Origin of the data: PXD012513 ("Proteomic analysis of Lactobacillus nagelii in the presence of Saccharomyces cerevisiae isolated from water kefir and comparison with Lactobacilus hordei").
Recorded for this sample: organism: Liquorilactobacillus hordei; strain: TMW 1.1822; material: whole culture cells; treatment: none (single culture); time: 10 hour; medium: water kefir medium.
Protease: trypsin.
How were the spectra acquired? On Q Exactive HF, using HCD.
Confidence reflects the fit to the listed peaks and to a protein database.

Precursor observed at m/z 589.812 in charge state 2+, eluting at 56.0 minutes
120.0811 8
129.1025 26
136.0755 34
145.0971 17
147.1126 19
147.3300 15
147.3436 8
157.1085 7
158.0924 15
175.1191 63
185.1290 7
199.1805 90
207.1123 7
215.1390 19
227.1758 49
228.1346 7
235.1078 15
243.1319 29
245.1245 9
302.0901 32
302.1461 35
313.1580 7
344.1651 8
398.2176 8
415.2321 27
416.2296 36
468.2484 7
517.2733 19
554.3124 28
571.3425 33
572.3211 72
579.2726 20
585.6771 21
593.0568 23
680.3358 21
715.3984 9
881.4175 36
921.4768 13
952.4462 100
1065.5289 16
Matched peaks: {"y1+": 175.1191, "y4+": 517.2733, "y5+": 680.3358, "y7+": 881.4175, "y8+": 952.4462, "y9+": 1065.5289, "b2+": 227.1758, "y1-H2O+": 157.1085, "y1-NH3+": 158.0924, "a2+": 199.1805, "internal LA": 185.1290, "internal NI": 228.1346, "immonium Y": 136.0755}
Top candidate: LLASNYNIDR
Chance of being right: 0.99
PTMs: none; Share of listed intensity explained: 46%; Backbone bonds with an ion: 6 of 9; Protein match: HAD family hydrolase (BSQ49_04750, A0A3Q8CCX1); Location: 200-209; Taxon: Liquorilactobacillus hordei; Neutral mass: 1177.609 Da; Residues whose order the peaks leave open: S4-N5, N7-D9